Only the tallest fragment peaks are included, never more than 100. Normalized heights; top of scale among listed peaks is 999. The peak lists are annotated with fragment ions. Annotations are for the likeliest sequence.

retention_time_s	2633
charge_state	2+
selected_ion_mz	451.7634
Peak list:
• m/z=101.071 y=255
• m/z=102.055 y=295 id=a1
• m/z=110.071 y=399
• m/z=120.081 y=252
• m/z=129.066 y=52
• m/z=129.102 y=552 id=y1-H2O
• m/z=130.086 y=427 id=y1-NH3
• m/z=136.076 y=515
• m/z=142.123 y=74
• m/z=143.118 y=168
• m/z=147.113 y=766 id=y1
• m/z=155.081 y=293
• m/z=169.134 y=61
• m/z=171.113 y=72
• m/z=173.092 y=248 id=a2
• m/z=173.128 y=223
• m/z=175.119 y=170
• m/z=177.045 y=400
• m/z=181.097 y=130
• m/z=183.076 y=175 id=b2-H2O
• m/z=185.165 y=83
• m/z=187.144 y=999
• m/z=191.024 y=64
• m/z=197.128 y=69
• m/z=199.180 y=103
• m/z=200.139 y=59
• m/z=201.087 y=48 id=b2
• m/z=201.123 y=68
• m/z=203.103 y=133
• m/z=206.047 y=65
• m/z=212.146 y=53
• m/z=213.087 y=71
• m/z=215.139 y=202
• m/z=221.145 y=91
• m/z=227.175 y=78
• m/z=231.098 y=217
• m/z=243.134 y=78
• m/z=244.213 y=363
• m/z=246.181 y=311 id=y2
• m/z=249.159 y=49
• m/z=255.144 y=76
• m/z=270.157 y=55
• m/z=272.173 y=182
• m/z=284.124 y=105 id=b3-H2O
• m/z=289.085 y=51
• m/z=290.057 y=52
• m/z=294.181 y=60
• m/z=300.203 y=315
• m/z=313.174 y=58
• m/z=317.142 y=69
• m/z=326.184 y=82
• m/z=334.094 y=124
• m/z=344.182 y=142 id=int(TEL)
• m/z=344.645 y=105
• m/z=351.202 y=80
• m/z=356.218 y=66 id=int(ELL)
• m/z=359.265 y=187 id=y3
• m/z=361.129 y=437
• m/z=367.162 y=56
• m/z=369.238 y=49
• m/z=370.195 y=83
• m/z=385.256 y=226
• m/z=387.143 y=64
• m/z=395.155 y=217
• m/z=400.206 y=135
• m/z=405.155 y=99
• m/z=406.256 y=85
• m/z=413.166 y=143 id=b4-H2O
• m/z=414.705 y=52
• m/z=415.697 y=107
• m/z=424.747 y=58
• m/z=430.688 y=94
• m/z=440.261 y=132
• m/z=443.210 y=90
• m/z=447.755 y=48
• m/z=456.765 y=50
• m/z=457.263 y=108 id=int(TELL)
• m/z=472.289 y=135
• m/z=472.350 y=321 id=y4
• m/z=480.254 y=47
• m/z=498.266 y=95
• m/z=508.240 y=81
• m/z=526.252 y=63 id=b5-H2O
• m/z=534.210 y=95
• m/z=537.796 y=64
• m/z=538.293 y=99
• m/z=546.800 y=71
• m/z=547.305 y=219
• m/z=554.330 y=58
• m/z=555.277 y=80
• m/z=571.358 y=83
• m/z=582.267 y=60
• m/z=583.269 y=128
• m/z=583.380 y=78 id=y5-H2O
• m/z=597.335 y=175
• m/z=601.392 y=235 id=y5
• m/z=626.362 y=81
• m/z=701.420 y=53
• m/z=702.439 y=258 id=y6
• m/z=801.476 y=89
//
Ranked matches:
  EATELLVK, 0.99
Modifications: none; Molecular formula: C40H71N9O14; Calculated mass: 901.5120 Da; Error: +0.2 ppm; Share of listed intensity explained: 29%; Bonds covered: 6 of 7; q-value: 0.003; Taxon: Entamoeba histolytica; Precursor neutral mass: 901.512 Da

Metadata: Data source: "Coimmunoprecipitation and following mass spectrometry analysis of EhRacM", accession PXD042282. Sample species: Entamoeba histolytica HM-1:IMSS. Experimental condition: strain: HM-1:IMSS; material: trophozoites; genotype: empty vector (pEhEx-HA mock); treatment: DSP crosslinking; medium: BIS medium; extract: anti-HA co-immunoprecipitation eluate. Peptides were generated by digestion with trypsin. Instrument | Orbitrap Fusion Lumos.